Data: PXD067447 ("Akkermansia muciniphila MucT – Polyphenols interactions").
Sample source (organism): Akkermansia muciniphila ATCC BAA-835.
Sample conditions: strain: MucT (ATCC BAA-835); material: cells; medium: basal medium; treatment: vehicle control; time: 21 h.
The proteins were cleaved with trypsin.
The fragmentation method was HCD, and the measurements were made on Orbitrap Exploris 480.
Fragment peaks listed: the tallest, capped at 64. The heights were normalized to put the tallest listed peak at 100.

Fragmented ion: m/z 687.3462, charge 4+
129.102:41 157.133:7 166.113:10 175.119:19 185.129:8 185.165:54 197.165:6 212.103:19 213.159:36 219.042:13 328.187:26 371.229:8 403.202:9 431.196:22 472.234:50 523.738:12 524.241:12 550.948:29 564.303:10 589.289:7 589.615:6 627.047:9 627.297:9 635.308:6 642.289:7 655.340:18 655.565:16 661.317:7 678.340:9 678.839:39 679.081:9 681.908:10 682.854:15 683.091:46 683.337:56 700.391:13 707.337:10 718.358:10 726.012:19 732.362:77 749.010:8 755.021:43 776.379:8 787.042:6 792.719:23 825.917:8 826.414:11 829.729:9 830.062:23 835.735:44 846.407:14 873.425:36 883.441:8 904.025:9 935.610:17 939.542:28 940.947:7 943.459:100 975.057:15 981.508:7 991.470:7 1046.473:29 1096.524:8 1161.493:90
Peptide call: KLEISGHTDDVGSERYNQGLSERR
Confidence: confident, 99%
Other contenders: n/a
Molecular formula: C113H184N38O42; Mass error: +4.6 ppm; Bond coverage: 12 of 23; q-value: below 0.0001; Protein: OmpA/MotB domain protein (Amuc_0682, B2UPY4); Measured neutral mass: 2745.356 Da
Annotated peaks:
166.113: y2^2+
175.119: y1
371.229: b3
550.948: y14^3+
589.289: y15^3+
627.047: y22^4+
627.297: y22^4+ isotope
661.317: y17^3+
682.854: prec-H2O^4+
683.091: prec-NH3^4+
683.337: prec-NH3^4+ isotope
726.012: y19^3+
755.021: y20^3+
776.379: y13^2+
792.719: y21^3+
825.917: y14^2+
826.414: y14^2+ isotope
835.735: y22^3+
873.425: y23^3+
883.441: y15^2+
940.947: y16^2+
981.508: b9
991.470: y17^2+
1096.524: b10
Looks chimeric with: VIDCPNPSSGQTR, 2+, precursor 687.33. Ions: b2 213.159, b3 328.187, b4 431.196, y6 635.308, b6 642.289, y7 732.362, y8 846.407, y9 943.459, y10 1046.473, y11 1161.493